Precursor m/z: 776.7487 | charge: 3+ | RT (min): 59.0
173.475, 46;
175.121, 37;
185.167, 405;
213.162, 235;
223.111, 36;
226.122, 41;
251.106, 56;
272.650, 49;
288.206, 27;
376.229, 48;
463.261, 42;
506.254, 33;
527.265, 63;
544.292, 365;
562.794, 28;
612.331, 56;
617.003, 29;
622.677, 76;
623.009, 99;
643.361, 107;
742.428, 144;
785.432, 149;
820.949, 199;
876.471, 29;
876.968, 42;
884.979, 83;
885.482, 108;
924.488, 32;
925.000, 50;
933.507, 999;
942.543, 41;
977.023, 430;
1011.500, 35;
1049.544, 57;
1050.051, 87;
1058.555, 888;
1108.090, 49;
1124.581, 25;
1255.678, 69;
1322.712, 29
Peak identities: y(1) (175.121); y(5) (544.292); y(5)++ (272.650); y(6) (643.361); y(7) (742.428); y(9) (942.543); y(12) (1255.678); y(15)++ (785.432); y(16)++ (820.949); y(17)++ (884.979); y(18)++ (933.507); y(19)++ (977.023); y(20)++ (1058.555); y(21)++ (1108.090); b(2) (213.162); b(3) (376.229); b(4) (463.261); y(5)-NH3 (527.265); y(17)-NH3++ (876.471); y(18)-NH3++ (925.000); y(20)-H2O++ (1049.544); y(20)-NH3++ (1050.051); a(2) (185.167); internal YS-CO (223.111); internal PQ (226.122); internal YS (251.106); y(17)-NH3++ isotope (876.968); y(17)++ isotope (885.482)
Best hit: LVYSPQAGTRPSESIVVPGNTR, very strong
Share of listed intensity explained: 91% | Backbone bonds with an ion: 13 of 21

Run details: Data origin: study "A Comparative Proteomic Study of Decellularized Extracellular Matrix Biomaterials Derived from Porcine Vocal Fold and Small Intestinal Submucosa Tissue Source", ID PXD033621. Derived from Sus scrofa. The sample: material: small intestinal submucosa; treatment: decellularized (commercial). Proteins were proteolysed with trypsin. Instrument of acquisition: Orbitrap Fusion.